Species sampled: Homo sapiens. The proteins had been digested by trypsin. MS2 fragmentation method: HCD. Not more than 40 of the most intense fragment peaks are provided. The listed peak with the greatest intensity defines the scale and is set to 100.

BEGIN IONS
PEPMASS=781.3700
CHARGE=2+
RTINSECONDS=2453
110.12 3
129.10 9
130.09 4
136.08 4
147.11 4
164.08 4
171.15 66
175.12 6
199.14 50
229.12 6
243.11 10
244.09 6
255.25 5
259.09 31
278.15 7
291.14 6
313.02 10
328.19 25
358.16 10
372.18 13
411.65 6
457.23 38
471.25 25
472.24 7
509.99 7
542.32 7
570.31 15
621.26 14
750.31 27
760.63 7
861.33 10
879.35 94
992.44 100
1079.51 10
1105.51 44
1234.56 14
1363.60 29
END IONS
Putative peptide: VVEELIEENNDMK
Match confidence: probable, 90%
Modifications: none
Chemical formula: C65H108N16O26S
Monoisotopic mass: 1560.7341 Da
Explained intensity: 88%
Bond coverage: 9 of 12
From protein: Centrosomal protein of 152 kDa (CEP152, O94986)
Taxon: Homo sapiens
Order not fixed by the main ion series: N9-D11
Peak annotations: y1 (147.11) | y2 (278.15) | y5 (621.26) | y6 (750.31) | y7 (879.35) | y8 (992.44) | y9 (1105.51) | y10 (1234.56) | y11 (1363.60) | b2 (199.14) | b3 (328.19) | b4 (457.23) | b5 (570.31) | y1-H2O (129.10) | y1-NH3 (130.09) | y7-H2O (861.33) | a2 (171.15) | a5 (542.32) | int VE (229.12) | int EN (244.09) | int EE (259.09) | int VEE (358.16) | int EEL (372.18) | int VEEL (471.25)